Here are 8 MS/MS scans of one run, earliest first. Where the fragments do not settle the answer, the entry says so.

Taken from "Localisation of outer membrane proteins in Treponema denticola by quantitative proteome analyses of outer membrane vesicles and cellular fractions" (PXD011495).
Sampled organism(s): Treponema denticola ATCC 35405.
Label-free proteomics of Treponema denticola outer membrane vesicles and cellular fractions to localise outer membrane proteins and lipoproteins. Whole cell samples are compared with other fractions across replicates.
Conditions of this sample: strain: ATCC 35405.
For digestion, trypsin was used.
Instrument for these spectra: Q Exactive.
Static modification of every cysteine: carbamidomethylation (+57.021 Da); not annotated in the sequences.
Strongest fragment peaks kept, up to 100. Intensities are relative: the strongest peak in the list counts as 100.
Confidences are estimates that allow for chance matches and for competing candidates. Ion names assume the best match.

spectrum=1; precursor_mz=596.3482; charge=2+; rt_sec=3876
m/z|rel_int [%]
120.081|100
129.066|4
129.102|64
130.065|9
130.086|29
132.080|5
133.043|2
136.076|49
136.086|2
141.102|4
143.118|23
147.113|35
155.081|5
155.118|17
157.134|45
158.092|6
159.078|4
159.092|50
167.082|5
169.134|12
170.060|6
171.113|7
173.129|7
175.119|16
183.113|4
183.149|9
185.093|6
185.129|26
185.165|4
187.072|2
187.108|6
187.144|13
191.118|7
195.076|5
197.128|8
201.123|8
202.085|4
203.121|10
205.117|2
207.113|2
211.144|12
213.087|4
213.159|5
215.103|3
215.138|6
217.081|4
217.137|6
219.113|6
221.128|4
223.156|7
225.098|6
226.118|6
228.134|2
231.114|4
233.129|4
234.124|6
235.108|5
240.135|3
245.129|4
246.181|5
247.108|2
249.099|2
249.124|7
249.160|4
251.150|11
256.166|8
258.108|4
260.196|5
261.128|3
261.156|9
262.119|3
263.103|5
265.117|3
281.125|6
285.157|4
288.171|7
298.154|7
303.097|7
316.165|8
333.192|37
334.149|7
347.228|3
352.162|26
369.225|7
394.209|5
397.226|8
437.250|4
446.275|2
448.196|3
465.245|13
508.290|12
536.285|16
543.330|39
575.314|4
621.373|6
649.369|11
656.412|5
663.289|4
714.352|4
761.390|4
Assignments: y1 +K 147.113, y2 +W 333.192, y3 +I 446.275, y4 +P 543.330, y5 +I 656.412, b2 +AI 185.129, b3 +A 256.166, b5 +E[Methyl]H 536.285, b6 +I 649.369, y1-H2O 129.102, y1-NH3 130.086, y2-NH3 316.165, a2 157.134, a5 508.290, a6 621.373, internal AE[Methyl]H-H2O 334.149, internal AE[Methyl]H 352.162, internal E[Methyl]HI 394.209, internal PIW 397.226, internal IAE[Methyl]H 465.245, immonium W 159.092
Suggested sequence: AIAE[Methyl]HIPIWK
Certainty: high
Monoisotopic mass: 1190.6812 Da
Cleavages seen: 7 of 9
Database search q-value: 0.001

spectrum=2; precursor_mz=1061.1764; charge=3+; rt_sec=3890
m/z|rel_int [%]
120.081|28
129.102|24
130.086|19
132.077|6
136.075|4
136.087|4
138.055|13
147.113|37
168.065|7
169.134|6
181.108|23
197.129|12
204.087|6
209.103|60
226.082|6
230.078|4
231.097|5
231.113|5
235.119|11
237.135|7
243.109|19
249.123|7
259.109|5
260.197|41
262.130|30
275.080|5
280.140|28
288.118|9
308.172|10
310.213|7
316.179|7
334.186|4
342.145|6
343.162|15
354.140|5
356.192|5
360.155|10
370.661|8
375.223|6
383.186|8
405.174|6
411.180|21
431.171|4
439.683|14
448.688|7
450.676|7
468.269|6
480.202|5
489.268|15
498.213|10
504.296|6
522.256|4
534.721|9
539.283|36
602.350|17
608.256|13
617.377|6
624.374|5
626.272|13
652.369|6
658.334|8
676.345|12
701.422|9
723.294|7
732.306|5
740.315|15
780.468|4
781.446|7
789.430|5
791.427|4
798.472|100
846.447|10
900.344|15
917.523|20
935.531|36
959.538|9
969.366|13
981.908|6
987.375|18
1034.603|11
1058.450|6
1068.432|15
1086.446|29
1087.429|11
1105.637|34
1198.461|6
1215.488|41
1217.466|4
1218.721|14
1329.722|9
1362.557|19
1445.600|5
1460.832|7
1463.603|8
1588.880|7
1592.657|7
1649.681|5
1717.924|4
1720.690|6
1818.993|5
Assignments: y1 +K 147.113, y2 +I 260.197, y3 +D 375.223, y4 +N 489.268, y5 +I 602.350, y6 +V 701.422, y7 +P 798.472, y8 +H 935.531, y8²⁺ 468.269, y9 +V 1034.603, y10 +A 1105.637, y11 +I 1218.721, y13 +NQ 1460.832, y15 +GA 1588.880, y16 +E 1717.924, b2 +HA 209.103, b3 +A 280.140, b4 +M 411.180, b5 +S 498.213, b6 +Q 626.272, b7 +N 740.315, b7²⁺ 370.661, b8 +C 900.344, b8²⁺ 450.676, b9 +S 987.375, b10 +V 1086.446, b11 +E 1215.488, b12 +F 1362.557, b13 +T 1463.603, b13²⁺ 732.306, b14 +E 1592.657, b15 +G 1649.681, b18²⁺ +ANQ 981.908, y1-H2O 129.102, y1-NH3 130.086, y7-H2O 780.468, y7-NH3 781.446, y8-H2O 917.523, b3-H2O 262.130, b5-H2O 480.202, b7-NH3 723.294, b9-H2O 969.366, b10-H2O 1068.432, b10-H2O²⁺ 534.721, b11-NH3 1198.461, b13-H2O 1445.600, a2 181.108, a4 383.186, a10 1058.450, internal PV-CO 169.134, internal PV 197.129, internal ND 230.078, internal TE 231.097, internal FT-H2O 231.113, internal HP 235.119, internal VH 237.135, internal QN 243.109, internal FT 249.123, internal NC 275.080, internal TEG 288.118, internal AVH 308.172, internal PVI 310.213, internal VHP 334.186, internal IND 343.162, internal NQI 356.192, internal PVIND 539.283, internal PVINDI 652.369, immonium F 120.081
Suggested sequence: HAAMSQNCSVEFTEGANQIAVHPVINDIK at M+1
Certainty: very high
Monoisotopic mass: 3179.5128 Da
Cleavages seen: 26 of 28
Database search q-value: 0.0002

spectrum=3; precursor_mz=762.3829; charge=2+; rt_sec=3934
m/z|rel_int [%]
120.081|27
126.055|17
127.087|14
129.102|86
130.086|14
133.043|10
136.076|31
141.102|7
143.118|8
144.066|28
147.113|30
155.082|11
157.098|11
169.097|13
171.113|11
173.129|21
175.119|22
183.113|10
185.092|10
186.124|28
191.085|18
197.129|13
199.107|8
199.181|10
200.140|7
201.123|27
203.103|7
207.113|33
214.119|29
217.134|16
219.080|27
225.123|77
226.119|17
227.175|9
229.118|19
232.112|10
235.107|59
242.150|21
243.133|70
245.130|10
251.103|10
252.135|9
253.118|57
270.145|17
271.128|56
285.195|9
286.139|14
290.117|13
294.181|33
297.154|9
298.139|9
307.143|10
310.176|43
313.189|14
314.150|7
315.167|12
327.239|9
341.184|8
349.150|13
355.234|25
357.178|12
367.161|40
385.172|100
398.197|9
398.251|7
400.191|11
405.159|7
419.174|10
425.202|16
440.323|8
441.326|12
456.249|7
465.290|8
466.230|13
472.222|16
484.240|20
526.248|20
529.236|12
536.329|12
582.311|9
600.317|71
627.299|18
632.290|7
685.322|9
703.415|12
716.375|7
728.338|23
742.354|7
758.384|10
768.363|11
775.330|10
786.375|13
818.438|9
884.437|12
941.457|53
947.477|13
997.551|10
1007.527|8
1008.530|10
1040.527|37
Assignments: y1 +K 147.113, y2 +Y 310.176, y3 +D 425.202, y4 +T 526.248, y5 +T 627.299, y8 +GVT 884.437, y9 +G 941.457, y10 +V 1040.527, b2 +[Acetyl]-EV 271.128, b3 +N 385.172, b4 +V 484.240, y1-H2O 129.102, y1-NH3 130.086, b2-H2O 253.118, b3-H2O 367.161, b4-H2O 466.230, a1 144.066, a2 243.133, a3 357.178, a4 456.249, internal VGG 214.119, internal VNV 313.189, internal GGVT 315.167, internal TTTD 419.174, immonium Y 136.076
Suggested sequence: [Acetyl]-EVNVVGGVTTTDYK
Certainty: moderate

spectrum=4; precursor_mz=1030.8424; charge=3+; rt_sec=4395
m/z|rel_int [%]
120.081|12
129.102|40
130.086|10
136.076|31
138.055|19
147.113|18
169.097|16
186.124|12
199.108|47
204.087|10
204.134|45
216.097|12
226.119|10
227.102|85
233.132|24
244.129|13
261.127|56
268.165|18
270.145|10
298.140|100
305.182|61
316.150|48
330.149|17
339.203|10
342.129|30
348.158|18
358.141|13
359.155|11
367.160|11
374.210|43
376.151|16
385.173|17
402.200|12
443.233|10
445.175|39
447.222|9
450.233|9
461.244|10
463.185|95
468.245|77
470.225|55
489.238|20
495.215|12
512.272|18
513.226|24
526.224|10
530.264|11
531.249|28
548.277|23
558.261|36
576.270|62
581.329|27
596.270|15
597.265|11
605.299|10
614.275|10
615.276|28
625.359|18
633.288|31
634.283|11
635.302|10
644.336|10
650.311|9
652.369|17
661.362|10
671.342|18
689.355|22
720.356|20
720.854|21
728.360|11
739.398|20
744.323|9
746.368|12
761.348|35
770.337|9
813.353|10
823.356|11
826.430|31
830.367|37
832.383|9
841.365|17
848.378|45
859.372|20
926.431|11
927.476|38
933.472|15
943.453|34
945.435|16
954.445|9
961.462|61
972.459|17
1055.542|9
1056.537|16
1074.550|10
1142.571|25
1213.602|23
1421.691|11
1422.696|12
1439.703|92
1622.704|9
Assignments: y1 +K 147.113, y2 +G 204.134, y3 +T 305.182, y4 +Y 468.245, y5 +I 581.329, y6 +A 652.369, y7 +S 739.398, y8 +S 826.430, y9 +T 927.476, y10 +Q 1055.542, y11 +S 1142.571, y12 +A 1213.602, y14 +PE 1439.703, y14²⁺ 720.356, b3 +DSI 316.150, b4 +M[Oxidation] 463.185, b5 +L 576.270, b6 +L 689.355, y1-H2O 129.102, y1-NH3 130.086, y2-H2O 186.124, y4-H2O 450.233, y14-H2O 1421.691, b3-H2O 298.140, b4-H2O 445.175, b5-CH4SO 512.272, b5-H2O 558.261, b6-CH4SO 625.359, b6-H2O 671.342, a5 548.277, a6 661.362, internal PE-CO 199.108, internal QS 216.097, internal PE 227.102, internal IM[Oxidation]-CO 233.132, internal DK 244.129, internal IM[Oxidation] 261.127, internal SIM[Oxidation]-H2O 330.149, internal PED 342.129, internal SIM[Oxidation] 348.158, internal IM[Oxidation]L 374.210, internal PEAS 385.173, internal SIM[Oxidation]L 461.244, internal PEDK 470.225, internal PEASQT 614.275, internal PEDKY 633.288, internal PEDKYQ 761.348, immonium Y 136.076, internal PEASQT+i 615.276, y14²⁺+i 720.854, y10+i 1056.537, y14-H2O+i 1422.696
Suggested sequence: DSIM[Oxidation]LLPEDKYQSIPEASQTSSAIYTGK at M+2
Certainty: very high
Monoisotopic mass: 3087.4958 Da
Cleavages seen: 17 of 27
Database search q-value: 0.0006

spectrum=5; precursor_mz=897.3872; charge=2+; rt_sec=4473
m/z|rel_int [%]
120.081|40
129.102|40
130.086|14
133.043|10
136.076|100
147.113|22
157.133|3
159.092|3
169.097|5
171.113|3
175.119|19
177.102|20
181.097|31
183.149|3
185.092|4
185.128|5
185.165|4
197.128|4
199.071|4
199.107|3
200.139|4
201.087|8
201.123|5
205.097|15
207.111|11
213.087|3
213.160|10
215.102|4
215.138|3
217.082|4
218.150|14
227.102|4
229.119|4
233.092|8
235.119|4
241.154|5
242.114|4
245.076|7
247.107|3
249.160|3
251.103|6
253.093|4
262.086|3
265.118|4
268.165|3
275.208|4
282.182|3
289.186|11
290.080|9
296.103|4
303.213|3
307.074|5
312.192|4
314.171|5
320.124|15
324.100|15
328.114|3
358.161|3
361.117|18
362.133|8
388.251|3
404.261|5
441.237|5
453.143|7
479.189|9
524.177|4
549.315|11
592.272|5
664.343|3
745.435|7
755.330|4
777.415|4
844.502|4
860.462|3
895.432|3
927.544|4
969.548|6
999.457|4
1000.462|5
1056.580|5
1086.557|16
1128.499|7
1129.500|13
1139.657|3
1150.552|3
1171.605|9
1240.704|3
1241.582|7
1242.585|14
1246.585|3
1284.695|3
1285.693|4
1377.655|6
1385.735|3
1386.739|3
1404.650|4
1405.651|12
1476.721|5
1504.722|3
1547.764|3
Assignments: y1 +R 175.119, y4 +FQV 549.315, y5 +D 664.343, y9 1150.552, b2 +GF 205.097, b3 +D 320.124, y7-CH4SO 860.462, y9-CH4SO 1086.557, y10-CH4SO 1246.585, a2 177.102, immonium F 120.081, immonium C(cam) 133.043, immonium Y 136.076
Suggested sequence: GFDYCPEM[Oxidation]IDFQVR at M+1
Certainty: low

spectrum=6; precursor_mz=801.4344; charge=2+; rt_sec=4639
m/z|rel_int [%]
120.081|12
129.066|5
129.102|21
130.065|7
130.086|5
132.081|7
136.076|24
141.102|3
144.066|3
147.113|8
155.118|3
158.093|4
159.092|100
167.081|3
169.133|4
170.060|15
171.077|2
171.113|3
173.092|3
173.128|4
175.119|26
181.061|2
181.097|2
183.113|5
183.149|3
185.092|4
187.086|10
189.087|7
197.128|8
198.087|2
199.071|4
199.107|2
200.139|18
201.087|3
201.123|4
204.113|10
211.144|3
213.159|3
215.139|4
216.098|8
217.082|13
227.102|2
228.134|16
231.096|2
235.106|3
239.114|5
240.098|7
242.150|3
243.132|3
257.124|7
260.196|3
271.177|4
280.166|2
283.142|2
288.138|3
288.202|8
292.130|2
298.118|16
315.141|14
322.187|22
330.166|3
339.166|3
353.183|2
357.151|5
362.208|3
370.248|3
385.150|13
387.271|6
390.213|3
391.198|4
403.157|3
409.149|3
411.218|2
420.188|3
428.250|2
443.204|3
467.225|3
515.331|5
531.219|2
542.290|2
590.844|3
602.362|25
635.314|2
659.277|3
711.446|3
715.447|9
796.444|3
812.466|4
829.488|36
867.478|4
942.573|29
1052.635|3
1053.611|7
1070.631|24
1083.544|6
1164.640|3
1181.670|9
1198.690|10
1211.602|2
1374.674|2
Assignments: y1 +R 175.119, y2 +L 288.202, y3 +V 387.271, y4 +Q 515.331, y5 +S 602.362, y6 +I 715.447, y7 +N 829.488, y8 +I 942.573, y9 +Q 1070.631, y10 +Q 1198.690, b2 +DT 217.082, b3 +W 403.157, b4 +Q 531.219, b5 +Q 659.277, y1-NH3 158.093, y2-NH3 271.177, y3-NH3 370.248, y7-NH3 812.466, y9-NH3 1053.611, y10-NH3 1181.670, y10-H2O²⁺ 590.844, b2-H2O 199.071, b3-H2O 385.150, a2 189.087, internal IS-CO 173.128, internal IS-H2O 183.113, internal SQ-H2O 198.087, internal IN-CO 200.139, internal IS 201.123, internal VL 213.159, internal SQ 216.098, internal IN 228.134, internal QI 242.150, internal QQ 257.124, internal INIS 428.250, internal WQQ 443.204, immonium W 159.092
Suggested sequence: DTWQQINISQVLR at M+1
Certainty: high
Monoisotopic mass: 1599.8369 Da
Cleavages seen: 11 of 12
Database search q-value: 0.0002

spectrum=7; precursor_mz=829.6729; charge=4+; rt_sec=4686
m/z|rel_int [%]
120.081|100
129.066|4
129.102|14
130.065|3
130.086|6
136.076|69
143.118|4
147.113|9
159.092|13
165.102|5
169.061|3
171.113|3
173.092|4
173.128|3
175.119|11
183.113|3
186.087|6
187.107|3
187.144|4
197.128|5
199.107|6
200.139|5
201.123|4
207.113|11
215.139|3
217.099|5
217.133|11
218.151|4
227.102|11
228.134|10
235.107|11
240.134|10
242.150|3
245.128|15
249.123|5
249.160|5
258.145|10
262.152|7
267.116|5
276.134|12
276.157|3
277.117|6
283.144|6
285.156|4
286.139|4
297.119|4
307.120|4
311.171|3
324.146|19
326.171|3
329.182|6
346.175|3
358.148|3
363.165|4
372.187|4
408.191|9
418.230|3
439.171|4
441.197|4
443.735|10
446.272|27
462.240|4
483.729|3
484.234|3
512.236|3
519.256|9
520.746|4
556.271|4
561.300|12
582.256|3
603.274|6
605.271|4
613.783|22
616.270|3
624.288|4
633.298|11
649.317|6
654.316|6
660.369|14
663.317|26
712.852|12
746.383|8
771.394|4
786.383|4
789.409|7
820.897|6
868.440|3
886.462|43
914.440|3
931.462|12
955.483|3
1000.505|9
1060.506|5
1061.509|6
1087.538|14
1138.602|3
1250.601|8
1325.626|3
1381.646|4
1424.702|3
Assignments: y1 +K 147.113, y2 +E 276.157, y3 +W 462.240, y4 +G 519.256, y5 +N 633.298, y6 +L 746.383, y8 +GQ 931.462, y9 +E 1060.506, b3 +GSI 258.145, b4 +N 372.187, b11 1138.602, y1-H2O 129.102, y1-NH3 130.086, y5-NH3 616.270, y8-NH3 914.440, b3-H2O 240.134, internal GLA 242.150, internal NLG 285.156, internal NGW 358.148, internal PFY 408.191, internal AHQF 484.234, immonium F 120.081, immonium Y 136.076, immonium W 159.092, y9+i 1061.509
Suggested sequence: GSINLGLAHQFKPFYLGTYFEGQLNGWEK at M+1
Certainty: high
Monoisotopic mass: 3313.6560 Da
Cleavages seen: 11 of 28
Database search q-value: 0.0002

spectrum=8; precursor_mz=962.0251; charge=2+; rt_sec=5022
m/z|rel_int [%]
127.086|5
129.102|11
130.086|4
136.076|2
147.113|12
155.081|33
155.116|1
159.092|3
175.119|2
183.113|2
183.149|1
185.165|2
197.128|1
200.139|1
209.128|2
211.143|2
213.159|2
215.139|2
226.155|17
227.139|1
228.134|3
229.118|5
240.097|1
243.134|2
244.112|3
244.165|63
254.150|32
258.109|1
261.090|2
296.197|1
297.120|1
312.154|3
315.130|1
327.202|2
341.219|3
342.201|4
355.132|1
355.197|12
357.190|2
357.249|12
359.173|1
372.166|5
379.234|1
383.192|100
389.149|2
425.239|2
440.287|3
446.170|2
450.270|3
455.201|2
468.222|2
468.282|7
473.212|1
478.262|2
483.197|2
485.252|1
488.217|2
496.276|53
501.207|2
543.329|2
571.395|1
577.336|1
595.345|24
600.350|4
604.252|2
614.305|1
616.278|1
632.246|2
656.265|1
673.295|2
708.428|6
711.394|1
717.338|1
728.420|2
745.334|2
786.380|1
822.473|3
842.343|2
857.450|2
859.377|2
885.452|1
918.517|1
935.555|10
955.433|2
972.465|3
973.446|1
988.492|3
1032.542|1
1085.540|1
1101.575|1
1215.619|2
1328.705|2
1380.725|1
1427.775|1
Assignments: y1 +K 147.113, y2 +P 244.165, y3 +I 357.249, y4 +W 543.329, y5 +G 600.350, y7 +EQ 857.450, y8 +M 988.492, y9 +L 1101.575, y10 +N 1215.619, y11 +L 1328.705, y12 +V 1427.775, b2 +[Delta:H(2)C(2)]-AG 155.081, b3 +V 254.150, b4 +E 383.192, b5 +I 496.276, b6 +V 595.345, b7 +L 708.428, b8 +N 822.473, b9 +L 935.555, b13 1380.725, y1-H2O 129.102, y1-NH3 130.086, y2-NH3 227.139, b5-H2O 478.262, b6-H2O 577.336, a2 127.086, a3 226.155, a4 355.197, a5 468.282, internal IP-CO 183.149, internal IV-CO 185.165, internal LN-CO 200.139, internal IP 211.143, internal IV 213.159, internal EI-CO 215.139, internal LN 228.134, internal VE 229.118, internal EQ-H2O 240.097, internal EI 243.134, internal EQ 258.109, internal ME 261.090, internal EQG-H2O 297.120, internal EQG 315.130, internal VLN 327.202, internal LNL 341.219, internal VEI 342.201, internal GWI 357.190, internal NLM 359.173, internal QGW 372.166, internal MEQ 389.149, internal IVLN 440.287, internal MEQG 446.170, internal QGWI 485.252, internal NLME 488.217, internal EQGW 501.207, immonium W 159.092
Suggested sequence: [Delta:H(2)C(2)]-AGVEIVLNLMEQGWIPK
Certainty: high
Monoisotopic mass: 1922.0336 Da
Cleavages seen: 14 of 16
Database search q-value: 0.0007